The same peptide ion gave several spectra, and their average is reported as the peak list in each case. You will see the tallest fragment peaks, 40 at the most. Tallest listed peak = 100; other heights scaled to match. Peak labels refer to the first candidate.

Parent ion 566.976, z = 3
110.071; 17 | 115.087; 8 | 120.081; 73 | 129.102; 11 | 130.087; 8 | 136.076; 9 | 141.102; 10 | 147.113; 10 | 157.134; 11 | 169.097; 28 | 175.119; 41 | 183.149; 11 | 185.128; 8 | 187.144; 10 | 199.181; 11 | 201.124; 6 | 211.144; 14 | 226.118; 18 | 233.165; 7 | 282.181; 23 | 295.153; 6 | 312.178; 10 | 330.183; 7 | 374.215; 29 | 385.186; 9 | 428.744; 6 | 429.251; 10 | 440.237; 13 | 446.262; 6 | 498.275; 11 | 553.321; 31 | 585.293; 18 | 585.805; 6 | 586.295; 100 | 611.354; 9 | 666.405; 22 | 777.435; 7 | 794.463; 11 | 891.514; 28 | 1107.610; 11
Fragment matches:
- 175.119: y1 +R
- 312.178: y2 +H
- 440.237: y3 +Q
- 553.321: y4 +L
- 666.405: y5 +I
- 794.463: y6 +Q
- 891.514: y7 +P
- 446.262: y7 2+
- 211.144: b2 +LP
- 282.181: b3 +A
- 295.153: y2-NH3
- 777.435: y6-NH3
- 183.149: a2
- 141.102: int PA-CO
- 157.134: int AL-CO
- 169.097: int PA
- 185.128: int AL
- 226.118: int PQ
- 429.251: int PALF
- 110.071: imm. H
- 120.081: imm. F
Shortlist:
  LPALFC(+15.99)FPQILQHR 0.99
PTMs: oxidation on C6
Monoisotopic mass: 1697.9076 Da
Intensity explained: 58%
Bonds covered: 9 of 13
Protein match: Biosynthetic arginine decarboxylase (speA, P21170)

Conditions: In terms of species, the sample is from Escherichia coli. The technique used to fragment the peptides was HCD.